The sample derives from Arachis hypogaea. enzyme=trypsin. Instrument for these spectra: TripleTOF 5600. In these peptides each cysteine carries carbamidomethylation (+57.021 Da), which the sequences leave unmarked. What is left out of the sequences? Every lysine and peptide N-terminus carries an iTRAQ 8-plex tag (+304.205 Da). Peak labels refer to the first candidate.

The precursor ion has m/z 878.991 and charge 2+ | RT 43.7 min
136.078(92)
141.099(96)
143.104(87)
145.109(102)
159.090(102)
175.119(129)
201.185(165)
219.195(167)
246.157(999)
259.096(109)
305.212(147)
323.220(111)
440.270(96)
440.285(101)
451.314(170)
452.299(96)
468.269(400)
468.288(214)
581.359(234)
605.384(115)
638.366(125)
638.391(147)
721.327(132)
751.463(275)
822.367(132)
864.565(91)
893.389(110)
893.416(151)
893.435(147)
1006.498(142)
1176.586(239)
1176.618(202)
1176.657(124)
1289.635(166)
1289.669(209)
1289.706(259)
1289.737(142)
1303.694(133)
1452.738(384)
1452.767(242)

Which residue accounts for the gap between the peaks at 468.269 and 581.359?
The gap is 113.090, which matches leucine or isoleucine (L/I), residue mass 113.084.

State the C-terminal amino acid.
Arginine (R)

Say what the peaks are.
y1 +R = 175.119, y2 +A = 246.157, y7 = 721.327, y8 +T = 822.367, y9 +A = 893.416, y10 +L = 1006.498, y12 +GL = 1176.618, y13 +L = 1289.706, b1 +Y = 468.269, b2 +L = 581.359, b3 +G = 638.391, b4 +L = 751.463, b5 +L = 864.565, a1 = 440.285, Imm-Y = 136.078, intact tag = 305.212

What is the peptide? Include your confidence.
YLGLLATGMTADAR
Estimated confidence: 99%

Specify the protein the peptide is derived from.
Proteasome subunit alpha type (Ahy_A01g004655, A0A445ANY1), residues 75 to 88.

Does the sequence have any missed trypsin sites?
No, none.

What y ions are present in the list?
y1, y2, y7, y8, y9, y10, y12 and y13.